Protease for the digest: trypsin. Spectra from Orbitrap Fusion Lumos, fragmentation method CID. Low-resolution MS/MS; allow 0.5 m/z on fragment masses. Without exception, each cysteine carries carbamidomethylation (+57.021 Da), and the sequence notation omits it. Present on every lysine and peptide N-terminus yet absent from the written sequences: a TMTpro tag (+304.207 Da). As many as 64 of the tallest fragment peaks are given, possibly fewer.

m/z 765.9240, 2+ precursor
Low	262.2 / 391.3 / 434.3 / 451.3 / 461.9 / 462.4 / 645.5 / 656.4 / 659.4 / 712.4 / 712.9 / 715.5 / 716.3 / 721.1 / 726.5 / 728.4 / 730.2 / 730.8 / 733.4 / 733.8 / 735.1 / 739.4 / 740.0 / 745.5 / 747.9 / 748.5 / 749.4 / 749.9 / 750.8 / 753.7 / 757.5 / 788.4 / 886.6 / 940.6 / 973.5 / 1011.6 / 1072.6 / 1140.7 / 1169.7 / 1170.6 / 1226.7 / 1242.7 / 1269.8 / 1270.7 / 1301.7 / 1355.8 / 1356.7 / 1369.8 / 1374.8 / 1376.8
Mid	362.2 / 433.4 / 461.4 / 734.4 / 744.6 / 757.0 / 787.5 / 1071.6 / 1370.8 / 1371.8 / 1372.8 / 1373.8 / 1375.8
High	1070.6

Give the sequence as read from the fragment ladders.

The 2+ precursor ion, m/z 765.9240, has neutral mass 1529.833 Da.

The y series is read from the C-terminus and starts from water plus a proton (19.018):
y2 262.2: +243.2 = possibly D + Q, or E + N, or G + W, or R + S (order not shown)
y3 391.3: +129.1 = E
y ion 787.5: +396.2 = a gap that this step does not resolve
y ion 886.6: +99.1 = V
y ion 1070.6: +184.0 = possibly A + L/I, or P + S (order not shown)
y ion 1169.7: +99.1 = V
Last y ion to whole peptide (MH+): 361.1 = G with the terminal +304.21

Beginning at a proton (1.007), read the b ions from the N-terminus:
b1 362.2: +361.2 = G with the terminal +304.21
b2 461.4: +99.2 = V
b4 645.5: +184.1 = possibly A + L/I, or P + S (order not shown)
b5 744.6: +99.1 = V
b7 940.6: +196.0 = possibly P + V (order not shown)
b8 1011.6: +71.0 = A
b9 1140.7: +129.1 = E
b10 1269.8: +129.1 = E
b11 1356.7: +86.9 = S
(MH+ - H2O) less the final b ion: 156.1 = R

These singly charged ions give only part of the sequence: GV<gap 184.1>V<gap 196.0>AEESR.

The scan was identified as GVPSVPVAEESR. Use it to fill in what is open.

184.1: PS, 184.085 by calculation
196.0: PV, 196.121 by calculation
The whole peptide comes to 1529.837 Da, against 1529.833 measured.

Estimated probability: 0.99
Ion assignments:
- 262.2: y2
- 362.2: b1
- 391.3: y3
- 433.4: a2
- 461.4: b2
- 645.5: b4
- 726.5: b5-H2O
- 744.6: b5
- 745.5: b5 iso1
- 757.0: p-H2O^2+
- 787.5: y7
- 788.4: y7 iso1
- 886.6: y8
- 940.6: b7
- 1011.6: b8
- 1070.6: y10
- 1071.6: y10 iso1
- 1140.7: b9
- 1169.7: y11
- 1170.6: y11 iso1
- 1269.8: b10
- 1270.7: b10 iso1
- 1356.7: b11